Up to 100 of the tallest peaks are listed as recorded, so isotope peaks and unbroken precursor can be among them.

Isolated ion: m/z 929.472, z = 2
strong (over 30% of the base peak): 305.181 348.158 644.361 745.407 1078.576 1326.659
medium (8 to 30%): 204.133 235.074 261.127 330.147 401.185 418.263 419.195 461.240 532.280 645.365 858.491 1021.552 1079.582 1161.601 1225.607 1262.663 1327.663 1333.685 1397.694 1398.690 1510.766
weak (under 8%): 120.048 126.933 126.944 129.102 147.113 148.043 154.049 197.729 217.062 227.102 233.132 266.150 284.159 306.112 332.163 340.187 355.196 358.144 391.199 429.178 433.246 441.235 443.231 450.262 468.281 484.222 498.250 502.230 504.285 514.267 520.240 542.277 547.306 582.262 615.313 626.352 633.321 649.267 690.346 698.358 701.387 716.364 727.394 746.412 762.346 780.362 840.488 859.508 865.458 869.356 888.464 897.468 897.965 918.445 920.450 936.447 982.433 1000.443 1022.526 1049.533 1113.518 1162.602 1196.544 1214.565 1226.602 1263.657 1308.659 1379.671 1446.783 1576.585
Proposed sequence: ISM(+15.99)LATM(+15.99)GYITPEITGK
Probability: 99%
Molecular formula: C81H136N18O27S2
Calculated mass: 1856.9264 Da
Intensity explained: 87%
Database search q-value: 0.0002
Neutral mass: 1856.929 Da
Residues the ladder does not order: I1-M3
Assignments:
129.102 y1-H2O
147.113 y1
204.133 y2
217.062 internal SM(+15.99)-H2O
227.102 internal PE
233.132 internal M(+15.99)L-CO
235.074 internal SM(+15.99)
261.127 internal M(+15.99)L
284.159 b3-CH4SO
305.181 y3
306.112 internal TM(+15.99)G
330.147 b3-H2O
332.163 internal M(+15.99)LA
340.187 internal PEI
348.158 b3
418.263 y4
419.195 internal SM(+15.99)LA
433.246 a4
441.235 internal ITPE
443.231 b4-H2O
461.240 b4
468.281 b5-CH4SO
504.285 a5
514.267 b5-H2O
532.280 b5
547.306 y5
615.313 b6-H2O
626.352 y6-H2O
633.321 b6
644.361 y6
645.365 y6 M+1
690.346 y13-H2O++
716.364 b7-CH4SO
727.394 y7-H2O
745.407 y7
746.412 y7 M+1
762.346 b7-H2O
780.362 b7
840.488 y8-H2O
858.491 y8
897.468 precursor-CH4SO++
897.965 precursor-CH4SO++ M+1
936.447 b9-CH4SO
982.433 b9-H2O
1000.443 b9
1021.552 y9
1049.533 b10-CH4SO
1078.576 y10
1079.582 y10 M+1
1113.518 b10
1214.565 b11
1225.607 y11
1226.602 y11 M+1
1262.663 y12-CH4SO
1263.657 y12-CH4SO M+1
1308.659 y12-H2O
1326.659 y12
1327.663 y12 M+1
1379.671 y13-H2O
1397.694 y13
1398.690 y13 M+1
1446.783 y14-CH4SO
1510.766 y14

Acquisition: The peptides come from proteins digested with trypsin. The experiment used HCD for fragmentation.